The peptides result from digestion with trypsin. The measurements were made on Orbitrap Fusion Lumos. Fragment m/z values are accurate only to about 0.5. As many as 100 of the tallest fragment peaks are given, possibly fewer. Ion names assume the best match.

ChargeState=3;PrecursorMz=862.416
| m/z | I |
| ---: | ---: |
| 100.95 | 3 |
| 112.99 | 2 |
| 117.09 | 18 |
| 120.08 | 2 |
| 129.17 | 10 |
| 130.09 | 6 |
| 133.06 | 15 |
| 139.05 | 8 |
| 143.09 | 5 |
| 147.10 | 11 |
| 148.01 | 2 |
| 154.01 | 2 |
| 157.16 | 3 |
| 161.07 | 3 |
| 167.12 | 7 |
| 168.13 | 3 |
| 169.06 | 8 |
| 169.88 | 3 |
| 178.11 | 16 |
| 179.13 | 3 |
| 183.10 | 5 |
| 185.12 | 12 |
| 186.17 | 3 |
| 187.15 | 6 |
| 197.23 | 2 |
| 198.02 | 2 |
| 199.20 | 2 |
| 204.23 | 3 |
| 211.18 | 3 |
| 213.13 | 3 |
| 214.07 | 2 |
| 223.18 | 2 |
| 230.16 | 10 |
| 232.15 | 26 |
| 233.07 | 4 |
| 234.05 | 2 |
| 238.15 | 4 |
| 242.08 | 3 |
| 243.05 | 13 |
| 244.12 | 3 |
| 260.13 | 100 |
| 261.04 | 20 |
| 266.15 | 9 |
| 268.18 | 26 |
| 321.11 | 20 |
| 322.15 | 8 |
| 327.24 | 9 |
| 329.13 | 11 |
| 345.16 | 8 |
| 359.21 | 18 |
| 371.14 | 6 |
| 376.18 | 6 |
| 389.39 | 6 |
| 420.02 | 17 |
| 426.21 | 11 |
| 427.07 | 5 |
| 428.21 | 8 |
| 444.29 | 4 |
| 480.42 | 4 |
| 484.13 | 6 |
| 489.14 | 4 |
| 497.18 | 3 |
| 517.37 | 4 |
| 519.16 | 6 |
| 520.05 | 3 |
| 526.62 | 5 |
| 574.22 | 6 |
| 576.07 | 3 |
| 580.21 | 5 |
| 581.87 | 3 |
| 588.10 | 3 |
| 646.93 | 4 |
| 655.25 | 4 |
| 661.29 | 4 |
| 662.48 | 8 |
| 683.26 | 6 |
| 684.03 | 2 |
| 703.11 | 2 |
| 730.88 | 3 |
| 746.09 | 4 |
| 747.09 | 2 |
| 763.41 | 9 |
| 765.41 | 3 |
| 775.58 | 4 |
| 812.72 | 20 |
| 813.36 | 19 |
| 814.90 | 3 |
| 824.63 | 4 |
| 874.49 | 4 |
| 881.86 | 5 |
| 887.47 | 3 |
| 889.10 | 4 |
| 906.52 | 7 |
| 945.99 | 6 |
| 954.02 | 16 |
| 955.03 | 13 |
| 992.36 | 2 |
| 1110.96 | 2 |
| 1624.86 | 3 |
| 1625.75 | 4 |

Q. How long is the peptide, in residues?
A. Length: 22 residues.

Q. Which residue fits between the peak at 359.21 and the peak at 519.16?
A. The interval measures 159.95 and matches cysteine (C) with carbamidomethylation, residue mass 160.03.

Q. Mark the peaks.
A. y1 147.10; y4 517.37; y5 574.22; y8 887.47; y14^2+ 812.72; b3 359.21; b4 519.16; y1-H2O 129.17; y3-H2O 371.14; a2 232.15; y2-NH3 or b2-NH3 243.05; y2 or b2 260.13; y17^2+ or b16-H2O^2+ 954.02

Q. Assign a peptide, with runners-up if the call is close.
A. VC(cam)VC(cam)C(cam)PSVPLLRPC(cam)PESGQELK (high)

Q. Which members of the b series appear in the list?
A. b3 and b4.

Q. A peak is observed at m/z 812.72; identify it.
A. Peak m/z 812.72 -> y14^2+: the last 14 residues (PLLRPCPESGQELK), charge 2+.

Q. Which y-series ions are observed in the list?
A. y1, y4, y5, y8 and y14.